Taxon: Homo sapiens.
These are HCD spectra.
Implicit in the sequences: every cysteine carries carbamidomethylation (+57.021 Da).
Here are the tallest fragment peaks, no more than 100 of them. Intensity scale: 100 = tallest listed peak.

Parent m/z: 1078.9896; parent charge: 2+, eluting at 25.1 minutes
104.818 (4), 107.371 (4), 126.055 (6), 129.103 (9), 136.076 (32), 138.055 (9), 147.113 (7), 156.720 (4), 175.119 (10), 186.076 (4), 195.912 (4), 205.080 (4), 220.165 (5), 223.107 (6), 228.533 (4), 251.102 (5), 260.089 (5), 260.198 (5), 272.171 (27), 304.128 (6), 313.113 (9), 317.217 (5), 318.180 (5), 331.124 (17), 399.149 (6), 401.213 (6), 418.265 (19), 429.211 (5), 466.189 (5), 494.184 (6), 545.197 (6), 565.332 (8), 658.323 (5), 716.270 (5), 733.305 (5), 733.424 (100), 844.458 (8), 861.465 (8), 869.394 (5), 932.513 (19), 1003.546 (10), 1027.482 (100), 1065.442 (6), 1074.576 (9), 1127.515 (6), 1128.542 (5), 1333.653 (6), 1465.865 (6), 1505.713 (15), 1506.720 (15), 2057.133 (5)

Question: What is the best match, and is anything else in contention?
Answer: GDASYSAGDSGDAAAQPAFTGIK
Est. probability: 99%
Alternatives: none

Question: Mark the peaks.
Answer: y1 at 147.113 | y2 at 260.198 | y3 at 317.217 | y4 at 418.265 | y5 at 565.332 | y7 at 733.424 | y9 at 932.513 | y10 at 1003.546 | y11 at 1074.576 | y14 at 1333.653 | y16 at 1505.713 | b4 at 331.124 | b5 at 494.184 | y1-H2O at 129.103 | y8-NH3 at 844.458 | y14-H2O++ at 658.323 | b4-H2O at 313.113 | a5 at 466.189 | internal-SY-CO at 223.107 | internal-SY at 251.102 | internal-GDS at 260.089 | immonium Y at 136.076 | y16 isotope at 1506.720

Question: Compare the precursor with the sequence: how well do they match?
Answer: A theoretical m/z of 1078.9902 puts the error at -0.5 ppm.